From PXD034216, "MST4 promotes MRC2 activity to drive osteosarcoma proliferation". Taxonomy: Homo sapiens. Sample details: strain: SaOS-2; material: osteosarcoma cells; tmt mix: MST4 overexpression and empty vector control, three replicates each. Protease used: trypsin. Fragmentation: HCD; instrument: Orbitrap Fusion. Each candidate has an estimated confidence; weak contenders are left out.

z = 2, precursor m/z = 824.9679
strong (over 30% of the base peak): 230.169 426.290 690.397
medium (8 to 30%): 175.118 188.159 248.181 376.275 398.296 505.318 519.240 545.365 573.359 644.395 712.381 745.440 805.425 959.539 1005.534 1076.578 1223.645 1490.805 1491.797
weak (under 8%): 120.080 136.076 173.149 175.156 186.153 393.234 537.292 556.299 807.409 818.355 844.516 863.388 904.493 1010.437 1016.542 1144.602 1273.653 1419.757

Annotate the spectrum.
120.080 imm F; 230.169 tag ion; 376.275 y1; 398.296 a2; 426.290 b2; 505.318 y2; 545.365 a3; 573.359 b3; 644.395 b4; 690.397 y4; 745.440 b5; 805.425 y5; 844.516 b6; 904.493 y6; 959.539 b7; 1005.534 y7; 1076.578 y8; 1223.645 y9; 1273.653 b10

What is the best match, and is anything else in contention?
{"[TMT6plex]-PVFATVDGQEK[TMT6plex]": "firm"}